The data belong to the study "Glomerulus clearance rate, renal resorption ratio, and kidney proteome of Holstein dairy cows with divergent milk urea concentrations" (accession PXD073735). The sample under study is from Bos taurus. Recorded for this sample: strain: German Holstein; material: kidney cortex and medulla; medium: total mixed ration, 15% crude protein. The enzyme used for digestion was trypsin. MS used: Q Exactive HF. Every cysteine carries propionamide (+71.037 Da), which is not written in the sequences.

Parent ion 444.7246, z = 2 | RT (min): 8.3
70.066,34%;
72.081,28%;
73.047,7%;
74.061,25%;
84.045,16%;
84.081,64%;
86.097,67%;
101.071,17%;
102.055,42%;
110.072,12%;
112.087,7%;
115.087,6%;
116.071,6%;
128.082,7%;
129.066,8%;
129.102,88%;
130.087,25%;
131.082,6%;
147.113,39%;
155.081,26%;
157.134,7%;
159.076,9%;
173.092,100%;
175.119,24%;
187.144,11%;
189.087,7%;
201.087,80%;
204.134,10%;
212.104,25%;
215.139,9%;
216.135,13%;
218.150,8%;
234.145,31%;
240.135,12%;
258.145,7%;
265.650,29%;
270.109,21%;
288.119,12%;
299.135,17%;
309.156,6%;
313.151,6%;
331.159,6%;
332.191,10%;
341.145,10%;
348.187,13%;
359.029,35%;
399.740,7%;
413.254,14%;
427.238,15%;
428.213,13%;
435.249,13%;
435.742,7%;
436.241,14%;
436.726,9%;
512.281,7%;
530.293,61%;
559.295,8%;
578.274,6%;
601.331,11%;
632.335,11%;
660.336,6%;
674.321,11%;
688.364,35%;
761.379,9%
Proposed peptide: AESAPTQGK
Certainty: 99%
Molecular formula: C36H61N11O15
Precursor error: -0.2 ppm
Share of listed intensity explained: 56%
Bonds covered: 6 of 8
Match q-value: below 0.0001
Protein: Ribosome binding protein 1 (RRBP1, F1MDC1)
Species: Bos taurus
Precursor neutral mass: 887.435 Da
What each peak is:
* 70.066 = imm P
* 74.061 = imm T
* 84.045 = imm E-18
* 84.081 = imm K-17
* 101.071 = imm Q
* 102.055 = imm E
* 129.102 = y1-18
* 130.087 = y1-17
* 147.113 = y1
* 173.092 = a2
* 201.087 = b2
* 204.134 = y2
* 265.650 = y5(2+)
* 270.109 = b3-18
* 288.119 = b3
* 332.191 = y3
* 341.145 = b4-18
* 512.281 = y5-18
* 530.293 = y5
* 601.331 = y6
* 688.364 = y7